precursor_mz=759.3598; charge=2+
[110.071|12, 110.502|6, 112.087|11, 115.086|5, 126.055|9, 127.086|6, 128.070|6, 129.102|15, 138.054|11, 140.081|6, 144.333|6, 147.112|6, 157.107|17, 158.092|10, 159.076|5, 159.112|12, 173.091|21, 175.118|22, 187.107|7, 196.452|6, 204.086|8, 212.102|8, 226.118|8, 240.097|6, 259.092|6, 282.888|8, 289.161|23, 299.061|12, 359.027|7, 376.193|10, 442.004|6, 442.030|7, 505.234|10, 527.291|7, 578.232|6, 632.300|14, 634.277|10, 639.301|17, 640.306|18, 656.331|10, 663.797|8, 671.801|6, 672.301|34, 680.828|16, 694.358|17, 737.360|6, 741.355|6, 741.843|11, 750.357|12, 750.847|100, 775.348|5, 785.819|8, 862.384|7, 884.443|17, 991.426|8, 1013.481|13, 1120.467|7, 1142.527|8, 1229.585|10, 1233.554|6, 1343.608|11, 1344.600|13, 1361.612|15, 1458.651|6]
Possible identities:
- RQLEEVEEENSR (99%)
Mass error: -4.4 ppm
Bonds covered: 9 of 11
From protein: Myosin-10-like (myh14, A0A671X9Y8)
Position in protein: 1944-1955
Species: Sparus aurata
Neutral mass: 1516.705 Da
Residues the ladder does not order: V6-E7, N10-S11
Peak labels:
- 112.087: imm R-NH3
- 157.107: y1-H2O
- 158.092: y1-NH3
- 175.118: y1
- 259.092: internal EE
- 376.193: y3
- 505.234: y4
- 527.291: b4
- 634.277: y5
- 639.301: b5-NH3
- 656.331: b5
- 663.797: b11-NH3^2
- 672.301: b11^2
- 750.357: prec-H2O^2
- 750.847: prec-NH3^2
- 862.384: y7
- 884.443: b7
- 991.426: y8
- 1013.481: b8
- 1120.467: y9
- 1142.527: b9
- 1233.554: y10
- 1343.608: b11
- 1344.600: b11 iso1
- 1361.612: y11

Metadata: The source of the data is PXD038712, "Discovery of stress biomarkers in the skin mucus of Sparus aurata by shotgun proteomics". In terms of species, the sample is from Sparus aurata. Sample details: material: skin mucus; treatment: hypoxia. Digestion protease: trypsin. These spectra were measured on Q Exactive.